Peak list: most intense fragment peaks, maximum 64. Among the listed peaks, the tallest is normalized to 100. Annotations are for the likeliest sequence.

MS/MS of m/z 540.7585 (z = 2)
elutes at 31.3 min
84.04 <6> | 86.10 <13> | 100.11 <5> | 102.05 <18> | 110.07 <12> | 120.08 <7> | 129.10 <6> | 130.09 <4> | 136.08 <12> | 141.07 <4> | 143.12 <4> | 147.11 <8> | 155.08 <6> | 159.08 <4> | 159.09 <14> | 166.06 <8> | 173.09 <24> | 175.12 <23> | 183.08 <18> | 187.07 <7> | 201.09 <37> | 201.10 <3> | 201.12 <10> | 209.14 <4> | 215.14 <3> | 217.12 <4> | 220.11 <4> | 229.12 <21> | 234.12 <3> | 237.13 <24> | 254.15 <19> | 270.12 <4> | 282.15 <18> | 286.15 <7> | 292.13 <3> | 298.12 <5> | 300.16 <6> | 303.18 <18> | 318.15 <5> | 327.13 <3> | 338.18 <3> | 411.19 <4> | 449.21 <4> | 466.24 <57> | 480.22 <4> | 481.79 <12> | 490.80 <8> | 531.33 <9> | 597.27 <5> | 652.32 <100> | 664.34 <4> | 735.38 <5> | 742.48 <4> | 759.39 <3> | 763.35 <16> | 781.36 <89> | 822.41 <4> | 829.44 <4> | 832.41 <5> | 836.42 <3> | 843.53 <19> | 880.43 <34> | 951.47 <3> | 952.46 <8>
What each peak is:
175.12  y(1)
303.18  y(2)
466.24  y(3)
652.32  y(4)
781.36  y(5)
880.43  y(6)
951.47  y(7)
201.09  b(2)
300.16  b(3)
286.15  y(2)-NH3
449.21  y(3)-NH3
318.15  y(4)-NH3(2+)
763.35  y(5)-H2O
183.08  b(2)-H2O
282.15  b(3)-H2O
411.19  b(4)-H2O
597.27  b(5)-H2O
102.05  a(1)
173.09  a(2)
201.12  int. VE-CO
229.12  int. VE
292.13  int. YQ
84.04  immonium E-H2O
136.08  immonium Y
159.09  immonium W
Assignment: EAVEWYQR, near certain, 99%
Modified residues: none | Chemical formula: C49H69N13O15 | Mass error: -1.1 ppm | Explained intensity: 68% | Backbone bonds with an ion: 7 of 7 | Precursor neutral mass: 1079.502 Da

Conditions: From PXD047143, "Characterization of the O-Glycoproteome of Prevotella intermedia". The origin of the sample is Prevotella intermedia ATCC 25611 = DSM 20706. Sample details: strain: ATCC 25611. Cleavage enzyme: trypsin. The peptides were measured on Orbitrap Fusion Lumos.